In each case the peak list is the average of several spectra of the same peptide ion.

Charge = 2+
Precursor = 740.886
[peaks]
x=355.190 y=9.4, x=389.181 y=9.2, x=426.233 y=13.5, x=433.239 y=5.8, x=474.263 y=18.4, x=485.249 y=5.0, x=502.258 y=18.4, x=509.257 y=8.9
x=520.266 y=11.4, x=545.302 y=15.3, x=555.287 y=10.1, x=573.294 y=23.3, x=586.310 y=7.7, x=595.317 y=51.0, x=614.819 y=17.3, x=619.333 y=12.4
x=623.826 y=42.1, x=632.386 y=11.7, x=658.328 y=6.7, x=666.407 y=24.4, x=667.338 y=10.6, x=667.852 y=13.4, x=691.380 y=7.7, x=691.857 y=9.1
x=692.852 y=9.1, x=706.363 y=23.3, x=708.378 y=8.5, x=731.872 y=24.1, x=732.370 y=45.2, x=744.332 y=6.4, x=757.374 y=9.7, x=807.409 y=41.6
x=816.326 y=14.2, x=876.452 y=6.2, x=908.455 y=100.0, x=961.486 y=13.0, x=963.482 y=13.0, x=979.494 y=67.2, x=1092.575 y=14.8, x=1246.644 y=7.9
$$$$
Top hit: FSGPLATTSVSTNAK [firm]
Calculated monoisotopic mass: 1479.7569 Da | Explained intensity: 74% | Stretches of unproven order: T12-K15
Matched peaks:
908.46 y9
979.49 y10
595.32 y12++
623.83 y13++
807.41 y8
731.87 p-H2O++
573.29 b6
706.36 y7
502.26 b5
474.26 a5
614.82 y13-H2O++
545.30 a6
1092.58 y11
961.49 b10
619.33 y6
520.27 y5
667.34 y14++
555.29 b6-H2O
757.37 b8-H2O
355.19 internal-SGPL
389.18 b4
1246.64 y13
586.31 y12-H2O++
433.24 y4

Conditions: Origin (species): Zea mays. Which fragmentation method? CID.